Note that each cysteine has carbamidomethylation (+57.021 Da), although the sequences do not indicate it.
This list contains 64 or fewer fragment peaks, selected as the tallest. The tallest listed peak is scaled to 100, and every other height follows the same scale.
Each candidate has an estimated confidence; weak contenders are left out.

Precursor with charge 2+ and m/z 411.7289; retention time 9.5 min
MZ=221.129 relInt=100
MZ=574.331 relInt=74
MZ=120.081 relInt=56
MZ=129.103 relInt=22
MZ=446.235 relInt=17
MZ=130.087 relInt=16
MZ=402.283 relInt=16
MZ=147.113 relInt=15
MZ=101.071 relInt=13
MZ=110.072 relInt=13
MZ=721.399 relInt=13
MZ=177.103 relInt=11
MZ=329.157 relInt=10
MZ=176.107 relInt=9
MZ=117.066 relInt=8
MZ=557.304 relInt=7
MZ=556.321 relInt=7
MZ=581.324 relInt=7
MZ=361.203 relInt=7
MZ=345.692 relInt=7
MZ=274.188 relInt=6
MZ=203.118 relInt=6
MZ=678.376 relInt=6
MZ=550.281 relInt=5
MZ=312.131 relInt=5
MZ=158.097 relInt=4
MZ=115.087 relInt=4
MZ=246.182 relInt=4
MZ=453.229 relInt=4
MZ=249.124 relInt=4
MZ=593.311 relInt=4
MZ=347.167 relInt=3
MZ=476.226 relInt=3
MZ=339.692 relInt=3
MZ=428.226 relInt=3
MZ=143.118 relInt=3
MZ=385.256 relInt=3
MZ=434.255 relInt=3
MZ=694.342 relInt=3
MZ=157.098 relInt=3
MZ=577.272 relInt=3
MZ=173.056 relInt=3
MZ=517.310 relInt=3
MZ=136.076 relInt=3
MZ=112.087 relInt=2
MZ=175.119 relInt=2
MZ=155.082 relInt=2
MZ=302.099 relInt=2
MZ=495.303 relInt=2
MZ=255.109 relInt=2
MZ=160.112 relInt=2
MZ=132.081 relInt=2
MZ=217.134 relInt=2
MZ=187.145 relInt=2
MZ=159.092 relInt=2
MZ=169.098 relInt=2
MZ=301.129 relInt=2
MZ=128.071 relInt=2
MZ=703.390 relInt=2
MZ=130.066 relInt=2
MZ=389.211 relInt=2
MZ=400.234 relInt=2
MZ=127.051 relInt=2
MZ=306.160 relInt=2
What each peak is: 147.113 = y(1) | 246.182 = y(2) | 402.283 = y(3) | 517.310 = y(4) | 574.331 = y(5) | 721.399 = y(6) | 361.203 = y(6)++ | 249.124 = b(2) | 577.272 = b(5) | 129.103 = y(1)-H2O | 130.087 = y(1)-NH3 | 385.256 = y(3)-NH3 | 556.321 = y(5)-H2O | 557.304 = y(5)-NH3 | 703.390 = y(6)-H2O | 221.129 = a(2) | 173.056 = int. GD | 329.157 = int. GDR | 428.226 = int. GDRV | 476.226 = int. FGDR | 112.087 = imm(R-NH3) | 120.081 = imm(F)
Peptide call: TFGDRVK (firm, 99%)
Theoretical neutral mass: 821.4396 Da
Share of listed intensity explained: 67%
Backbone bonds with an ion: 6 of 6
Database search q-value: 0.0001
Measured neutral mass: 821.443 Da
Order not fixed by the main ion series: none

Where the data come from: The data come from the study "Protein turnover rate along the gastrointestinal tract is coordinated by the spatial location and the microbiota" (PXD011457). The sample comes from Mus musculus. Recorded for this sample: fraction: SAX fraction pH 11. The peptides result from digestion with trypsin. Fragmentation technique: HCD.